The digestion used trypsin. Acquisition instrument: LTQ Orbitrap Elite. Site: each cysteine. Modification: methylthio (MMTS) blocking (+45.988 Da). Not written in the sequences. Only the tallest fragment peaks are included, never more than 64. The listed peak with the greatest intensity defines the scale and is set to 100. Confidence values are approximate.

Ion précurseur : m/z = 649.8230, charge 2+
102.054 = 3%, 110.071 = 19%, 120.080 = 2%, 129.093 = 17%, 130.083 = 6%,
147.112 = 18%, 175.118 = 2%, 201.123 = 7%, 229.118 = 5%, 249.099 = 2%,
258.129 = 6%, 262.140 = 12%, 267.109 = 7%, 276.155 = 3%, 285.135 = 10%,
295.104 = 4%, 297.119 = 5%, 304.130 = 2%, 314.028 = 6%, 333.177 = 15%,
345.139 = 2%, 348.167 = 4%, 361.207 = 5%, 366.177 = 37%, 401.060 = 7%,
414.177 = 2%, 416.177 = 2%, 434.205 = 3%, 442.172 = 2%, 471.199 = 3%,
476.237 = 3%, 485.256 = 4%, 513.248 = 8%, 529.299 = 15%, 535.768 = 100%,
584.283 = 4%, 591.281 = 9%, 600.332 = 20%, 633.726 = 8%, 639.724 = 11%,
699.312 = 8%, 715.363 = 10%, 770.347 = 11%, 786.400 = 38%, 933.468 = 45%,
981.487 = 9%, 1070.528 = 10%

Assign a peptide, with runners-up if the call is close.
VEHFADAPVGEK
Confidence in the match: high

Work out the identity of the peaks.
- y(1), 147.112
- y(2), 276.155
- y(3), 333.177
- y(5), 529.299
- y(6), 600.332
- y(7), 715.363
- y(8), 786.400
- y(9), 933.468
- y(10), 1070.528
- y(10)++, 535.768
- b(2), 229.118
- b(3), 366.177
- b(4), 513.248
- b(5), 584.283
- b(6), 699.312
- b(7), 770.347
- b(8)++, 434.205
- y(11)-H2O++, 591.281
- b(3)-H2O, 348.167
- a(2), 201.123
- int. EH-H2O, 249.099
- int. EH, 267.109
- int. HF, 285.135
- int. EHF, 414.177
- int. HFAD, 471.199
- immonium E, 102.054
- immonium H, 110.071
- immonium F, 120.080

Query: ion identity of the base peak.
Peak m/z 535.768 -> y(10)++: the last 10 residues (HFADAPVGEK), charge 2+.

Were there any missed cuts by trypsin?
No missed cleavages.

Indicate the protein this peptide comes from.
BZIP domain-containing protein (HPBE_LOCUS8975, A0A183FNB5), residues 41 to 52.

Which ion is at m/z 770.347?
The peak at m/z 770.347 comes from b(7), that is, the first 7 residues (VEHFADA), charge 1+.